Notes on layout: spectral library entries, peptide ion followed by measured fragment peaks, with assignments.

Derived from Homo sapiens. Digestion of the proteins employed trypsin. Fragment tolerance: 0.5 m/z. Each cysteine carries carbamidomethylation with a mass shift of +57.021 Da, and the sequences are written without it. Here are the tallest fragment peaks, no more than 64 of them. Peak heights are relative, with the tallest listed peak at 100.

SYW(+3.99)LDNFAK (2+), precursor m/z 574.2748
163.08 1
175.16 3
218.18 2 y(2)
223.03 47 a(2)
224.19 3
228.99 2
251.01 33 b(2)
252.13 2
281.66 2
304.53 2
313.68 2
327.07 2
328.37 2
345.20 22 y(6)-H2O 2+
346.17 30
365.33 3 y(3)
374.34 3
381.23 2
385.43 2
424.28 3
431.83 10
440.98 43 b(3)
442.21 7
449.33 17 y(7) 2+
477.46 6
479.42 6
495.45 23
496.70 13
554.29 22 b(4)
556.44 27
557.32 15
562.32 12
565.38 68 precursor-H2O 2+
594.30 56 y(5)
595.35 15 y(5) isotope
652.54 38
653.46 12
669.39 3 b(5)
699.12 4
707.35 82 y(6)
708.47 15 y(6) isotope
718.95 4
723.49 16
724.44 10
760.54 3
761.81 27
762.49 26
787.01 3
805.31 3
832.51 2
848.74 3
875.57 2
879.63 8
880.51 11 y(7)-NH3
881.53 3 y(7)-NH3 isotope
897.47 100 y(7)
898.50 47 y(7) isotope
904.60 2
912.72 2
983.41 4 b(8)-H2O
984.50 3
1000.71 2
1001.75 4
1002.58 2
Confidence: very likely

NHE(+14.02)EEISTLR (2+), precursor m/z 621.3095
190.09 2
207.15 1
235.03 19 b(2)-NH3
248.10 1
252.03 19 b(2)
253.07 2
263.16 1
270.25 2 y(2)-H2O
281.19 1
309.21 2
330.26 3
332.09 2
358.37 2
360.30 3
376.51 2
377.21 5 b(3)-H2O
378.12 7 b(3)-NH3
389.40 4 y(3)
395.19 11 b(3)
442.31 3
450.41 4
461.31 3
476.35 14 y(4)
477.44 3 y(4) isotope
507.28 6 b(4)-NH3
524.30 5 b(4)
557.47 15
564.43 30 y(9) 2+
589.48 15 y(5)
594.64 18
595.53 48
603.63 37
604.54 85
612.75 100 precursor-H2O 2+
613.44 62
653.49 5
668.09 2
670.41 3
675.48 1
718.56 10 y(6)
719.53 7
731.36 2
766.55 4 b(6)
767.44 2 b(6) isotope
783.33 3
836.65 2
837.80 2
840.61 2
847.54 39 y(7)
848.60 15 y(7) isotope
859.25 2
898.11 1
956.79 1
958.54 2
968.60 3
972.65 3 y(8)-H2O
973.81 1 y(8)-H2O isotope
990.58 44 y(8)
991.60 28 y(8) isotope
992.50 6
1010.66 1
1049.10 1
1050.74 3
1097.84 2
Confidence: very likely